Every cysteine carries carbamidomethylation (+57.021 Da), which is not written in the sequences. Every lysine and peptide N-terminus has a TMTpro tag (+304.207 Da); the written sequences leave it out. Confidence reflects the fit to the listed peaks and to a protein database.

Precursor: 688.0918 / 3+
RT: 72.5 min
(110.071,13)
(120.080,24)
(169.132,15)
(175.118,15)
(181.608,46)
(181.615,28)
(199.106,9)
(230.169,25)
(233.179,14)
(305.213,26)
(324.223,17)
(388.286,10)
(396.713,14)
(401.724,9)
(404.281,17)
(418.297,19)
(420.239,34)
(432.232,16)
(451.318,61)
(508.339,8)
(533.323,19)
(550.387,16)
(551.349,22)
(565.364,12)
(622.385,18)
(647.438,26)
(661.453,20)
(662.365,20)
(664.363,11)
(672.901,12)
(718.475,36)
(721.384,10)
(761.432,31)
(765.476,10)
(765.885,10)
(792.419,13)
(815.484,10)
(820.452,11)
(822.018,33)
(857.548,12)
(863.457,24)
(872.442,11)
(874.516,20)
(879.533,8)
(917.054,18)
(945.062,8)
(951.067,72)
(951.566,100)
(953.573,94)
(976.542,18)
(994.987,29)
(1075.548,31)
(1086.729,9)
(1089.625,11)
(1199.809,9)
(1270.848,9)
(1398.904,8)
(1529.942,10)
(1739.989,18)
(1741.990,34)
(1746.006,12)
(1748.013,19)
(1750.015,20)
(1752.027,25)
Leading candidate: DIMQALLVRPLGK 99%
Formula: C81[13C]14H166N20[15N]4O23S; Calculated mass: 2061.2629 Da; Precursor mass error: -4.5 ppm; Intensity explained: 27%; Backbone bonds with an ion: 10 of 12; Source protein: Telomeric repeat-binding factor 2 (TERF2, Q15554); Position in protein: 123-135; Observed mass: 2061.254 Da; Stretches of unproven order: V8-R9, P10-L11
What each peak is: 305.213 (tag ion) | 420.239 (b1) | 451.318 (y1) | 508.339 (y2) | 533.323 (b2) | 664.363 (b3) | 672.901 (b9++) | 718.475 (y4) | 765.476 (y11++) | 792.419 (b4) | 822.018 (y12++) | 857.548 (y5-NH3) | 863.457 (b5) | 976.542 (b6) | 1086.729 (y7) | 1089.625 (b7) | 1199.809 (y8) | 1270.848 (y9) | 1398.904 (y10) | 1529.942 (y11)

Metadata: organism=Homo sapiens. Sample conditions: material: Merkel cell carcinoma cells. Digest: trypsin. Mass spectrometer Orbitrap Eclipse, fragmentation HCD.